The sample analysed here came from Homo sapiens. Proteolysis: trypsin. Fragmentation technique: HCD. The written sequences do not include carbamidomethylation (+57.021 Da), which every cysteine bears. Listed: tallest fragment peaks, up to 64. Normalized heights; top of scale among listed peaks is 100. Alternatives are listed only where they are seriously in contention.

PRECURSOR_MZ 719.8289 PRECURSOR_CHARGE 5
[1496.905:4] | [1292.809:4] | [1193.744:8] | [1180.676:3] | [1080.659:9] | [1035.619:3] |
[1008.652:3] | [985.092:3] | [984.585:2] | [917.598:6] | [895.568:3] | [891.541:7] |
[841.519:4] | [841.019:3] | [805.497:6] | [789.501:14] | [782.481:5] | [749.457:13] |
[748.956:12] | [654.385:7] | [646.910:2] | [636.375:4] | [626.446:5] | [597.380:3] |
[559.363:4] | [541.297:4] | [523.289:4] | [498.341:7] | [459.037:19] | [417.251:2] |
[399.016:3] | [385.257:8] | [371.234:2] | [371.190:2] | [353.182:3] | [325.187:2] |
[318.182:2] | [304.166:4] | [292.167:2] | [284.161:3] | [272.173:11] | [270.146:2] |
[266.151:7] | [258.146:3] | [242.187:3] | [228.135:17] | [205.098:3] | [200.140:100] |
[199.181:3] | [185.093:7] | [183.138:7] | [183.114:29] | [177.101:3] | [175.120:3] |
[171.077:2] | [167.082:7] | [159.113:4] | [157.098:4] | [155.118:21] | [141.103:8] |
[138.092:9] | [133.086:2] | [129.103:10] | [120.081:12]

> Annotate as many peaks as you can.
175.120 y1 +R
272.173 y2 +P
385.257 y3 +L
498.341 y4 +L
789.501 y6 +YK
917.598 y7 +K
1080.659 y8 +Y
1193.744 y9 +L
597.380 y9 2+
1496.905 y12 +GFV
748.956 y12 2+
805.497 y13 2+ +L
841.019 y14 2+ +A
891.541 y15 2+ +T
984.585 y17 2+ +SV
1180.676 y21 2+
228.135 b2 +NL
325.187 b3 +P
1292.809 b13
200.140 a2
157.098 int PS-CO
167.082 int PS-H2O
177.101 int GF-CO
185.093 int PS
205.098 int GF
242.187 int LK
258.146 int SGL
266.151 int PSV-H2O
284.161 int PSV
292.167 int YK
304.166 int GFV
318.182 int IGF
417.251 int LGFV
523.289 int FVLY
541.297 int PSVSGL
120.081 immonium F
749.457 y12 2+ isotope
841.519 y14 2+ isotope
985.092 y17 2+ isotope

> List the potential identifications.
NLPSVSGLLKIIGFSTSVTALGFVLYKYKLLPR
How sure: very strong

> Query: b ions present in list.
b2, b3 and b13.

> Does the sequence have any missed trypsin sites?
3 missed, following K10, K27 and K29.